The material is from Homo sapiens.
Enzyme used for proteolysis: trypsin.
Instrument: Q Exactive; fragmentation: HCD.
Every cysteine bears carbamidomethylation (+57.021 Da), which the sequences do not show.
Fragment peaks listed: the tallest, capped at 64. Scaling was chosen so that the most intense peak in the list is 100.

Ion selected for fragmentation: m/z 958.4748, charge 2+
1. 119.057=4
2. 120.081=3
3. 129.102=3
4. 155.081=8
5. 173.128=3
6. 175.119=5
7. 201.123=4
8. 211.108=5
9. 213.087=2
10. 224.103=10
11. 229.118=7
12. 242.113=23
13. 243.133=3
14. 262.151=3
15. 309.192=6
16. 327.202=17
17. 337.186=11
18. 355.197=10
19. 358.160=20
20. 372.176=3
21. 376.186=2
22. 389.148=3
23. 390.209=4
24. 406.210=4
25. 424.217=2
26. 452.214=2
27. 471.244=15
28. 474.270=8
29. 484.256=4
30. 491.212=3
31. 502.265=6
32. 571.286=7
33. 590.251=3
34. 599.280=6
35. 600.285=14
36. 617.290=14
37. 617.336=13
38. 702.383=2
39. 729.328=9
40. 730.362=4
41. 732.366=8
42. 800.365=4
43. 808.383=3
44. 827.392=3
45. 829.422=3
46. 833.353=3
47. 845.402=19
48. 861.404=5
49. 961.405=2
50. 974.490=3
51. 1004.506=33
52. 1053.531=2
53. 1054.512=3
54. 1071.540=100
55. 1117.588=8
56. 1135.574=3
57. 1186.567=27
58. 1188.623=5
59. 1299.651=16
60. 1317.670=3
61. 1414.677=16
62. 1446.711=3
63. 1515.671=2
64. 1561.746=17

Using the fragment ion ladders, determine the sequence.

The neutral mass of the precursor (m/z 958.4748, 2+) is 1914.935 Da.

y series, C-terminal end first, starting from the mass of water plus a proton (19.018):
y1 175.119: +156.101 = R
y2 262.151: +87.032 = S
y3 390.209: +128.058 = Q
y5 617.336: +227.127 = a gap that fits A + R, or L/I + N, or Q + V (order open)
y6 732.366: +115.030 = D
y7 861.404: +129.038 = E
y8 974.490: +113.086 = L/I
y9 1071.540: +97.050 = P
y10 1186.567: +115.027 = D
y11 1299.651: +113.084 = L/I
y12 1414.677: +115.026 = D
y13 1561.746: +147.069 = F
Delta mass, final y ion to intact peptide (MH+): 354.20 = a stretch of undetermined residues

b ions, from the N-terminus, starting at a proton (1.007):
b2 155.081: +154.074 = a gap that fits G + P (order open)
b3 242.113: +87.032 = S
b4 355.197: +113.084 = L/I
b5 502.265: +147.068 = F
b6 617.290: +115.025 = D
b8 845.402: +228.112 = a gap that fits D + L/I, or E + V, or M + P (order open)

Result: (154.074 Da)SLFDLDPLED(227.127 Da)QSR, incomplete where a mass is shown. Each L may be isoleucine.

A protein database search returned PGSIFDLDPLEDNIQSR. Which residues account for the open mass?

Gap 154.074 -> PG (154.074)
Gap 227.127 -> NI (227.127)
Whole peptide: calculated 1914.932 Da, measured 1914.935.

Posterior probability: 99%
Annotation: [(120.081, "immonium F"), (155.081, "b2"), (173.128, "internal SI-CO"), (175.119, "y1"), (201.123, "internal SI"), (213.087, "internal DP"), (224.103, "b3-H2O"), (229.118, "internal DL"), (242.113, "b3"), (243.133, "internal LE"), (262.151, "y2"), (327.202, "a4"), (337.186, "b4-H2O"), (355.197, "b4"), (358.160, "internal LED"), (376.186, "internal IFD"), (390.209, "y3"), (474.270, "a5"), (484.256, "b5-H2O"), (491.212, "internal FDLD"), (502.265, "b5"), (599.280, "b6-H2O"), (617.290, "b6"), (617.336, "y5"), (732.366, "y6"), (827.392, "b8-H2O"), (845.402, "b8"), (861.404, "y7"), (974.490, "y8"), (1053.531, "y9-H2O"), (1054.512, "y9-NH3"), (1071.540, "y9"), (1186.567, "y10"), (1299.651, "y11"), (1414.677, "y12"), (1561.746, "y13")]